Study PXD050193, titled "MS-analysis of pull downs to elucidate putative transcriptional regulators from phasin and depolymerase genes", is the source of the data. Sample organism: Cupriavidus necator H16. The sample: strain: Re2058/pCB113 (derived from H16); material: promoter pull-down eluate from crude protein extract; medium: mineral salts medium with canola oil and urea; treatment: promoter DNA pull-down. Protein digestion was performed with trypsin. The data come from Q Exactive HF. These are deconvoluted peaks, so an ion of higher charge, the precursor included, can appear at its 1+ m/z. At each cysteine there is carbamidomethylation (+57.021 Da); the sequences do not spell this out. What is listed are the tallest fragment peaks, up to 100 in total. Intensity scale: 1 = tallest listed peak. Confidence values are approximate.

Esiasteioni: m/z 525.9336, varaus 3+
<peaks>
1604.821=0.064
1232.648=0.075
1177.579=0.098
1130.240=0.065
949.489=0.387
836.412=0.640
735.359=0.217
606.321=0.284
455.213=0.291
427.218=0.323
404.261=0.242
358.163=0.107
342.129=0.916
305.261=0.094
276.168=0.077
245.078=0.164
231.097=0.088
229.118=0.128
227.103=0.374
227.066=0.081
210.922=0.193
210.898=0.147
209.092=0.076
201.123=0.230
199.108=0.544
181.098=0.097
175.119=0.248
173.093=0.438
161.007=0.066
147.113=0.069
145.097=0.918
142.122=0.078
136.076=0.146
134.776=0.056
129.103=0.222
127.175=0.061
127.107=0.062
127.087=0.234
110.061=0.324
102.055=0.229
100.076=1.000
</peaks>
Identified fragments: y1 +R = 175.119 | y2 +T = 276.168 | y3 +K = 404.261 | y5 +SD = 606.321 | y6 +E = 735.359 | y7 +T = 836.412 | y8 +I = 949.489 | b2 +AT = 173.093 | a2 = 145.097 | int PED = 342.129 | int EDI = 358.163 | int PEDI = 455.213 | Imm-E = 102.055
First choice: ATPEDIITESDKTR
Posterior probability: 0.99
PTMs: none | Cleavages seen: 8 of 13 | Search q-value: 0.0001 | Observed mass: 1574.779 Da | Order not fixed by the main ion series: A1-T2, P3-I6, S10-D11